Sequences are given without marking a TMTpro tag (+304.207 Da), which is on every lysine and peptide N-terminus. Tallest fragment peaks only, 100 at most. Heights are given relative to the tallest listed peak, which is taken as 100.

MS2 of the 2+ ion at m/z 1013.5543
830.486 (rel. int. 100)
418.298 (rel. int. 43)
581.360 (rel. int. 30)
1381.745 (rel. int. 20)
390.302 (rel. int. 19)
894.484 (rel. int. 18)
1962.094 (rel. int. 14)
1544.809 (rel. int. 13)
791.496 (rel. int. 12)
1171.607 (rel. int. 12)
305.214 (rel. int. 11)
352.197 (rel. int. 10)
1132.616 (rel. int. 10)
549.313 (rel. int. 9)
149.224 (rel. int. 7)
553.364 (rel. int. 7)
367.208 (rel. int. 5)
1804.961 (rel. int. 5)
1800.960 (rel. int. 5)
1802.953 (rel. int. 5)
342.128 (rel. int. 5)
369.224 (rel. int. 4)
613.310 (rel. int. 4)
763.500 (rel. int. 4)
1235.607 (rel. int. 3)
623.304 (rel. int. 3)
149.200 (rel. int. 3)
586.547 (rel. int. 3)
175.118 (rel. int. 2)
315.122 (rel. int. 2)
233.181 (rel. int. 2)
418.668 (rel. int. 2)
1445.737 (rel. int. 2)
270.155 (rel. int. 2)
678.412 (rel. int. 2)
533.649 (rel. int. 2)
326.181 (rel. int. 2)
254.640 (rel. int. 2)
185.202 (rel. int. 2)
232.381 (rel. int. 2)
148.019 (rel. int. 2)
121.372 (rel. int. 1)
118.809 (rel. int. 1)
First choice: IYPLPEDPAIPM(+15.99)PPR
Confidence: secure, 99%
Molecular formula: C88[13C]7H149N19[15N]2O25S
Calculated monoisotopic mass: 2025.0930 Da
Precursor error: +0.5 ppm
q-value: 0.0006
Protein: Dysferlin (Dysf, Q9ESD7)
Protein positions: 1561-1575
Order not fixed by the main ion series: P5-D7, P8-I10, P11-M12
Peak labels: [(175.12, "y1"), (305.21, "intact tag"), (342.13, "int(PED)"), (352.20, "y3-NH3"), (369.22, "y3"), (390.30, "a1"), (418.30, "b1"), (549.31, "y5-CH4SO"), (553.36, "a2"), (581.36, "b2"), (613.31, "y5"), (623.30, "int(PEDPAI)"), (678.41, "b3"), (763.50, "a4"), (791.50, "b4"), (830.49, "y8-CH4SO"), (894.48, "y8"), (1132.62, "b7"), (1171.61, "y11-CH4SO"), (1235.61, "y11"), (1381.75, "y13-CH4SO"), (1445.74, "y13"), (1544.81, "y14-CH4SO")]

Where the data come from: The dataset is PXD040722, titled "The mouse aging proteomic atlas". The material is from Mus musculus. Sample details: strain: C57BL/6J; genotype: wild type; mixed in run: ages 6, 15, 24 and 30 months. Protein cleavage by trypsin. The spectra were recorded on Orbitrap Fusion Lumos.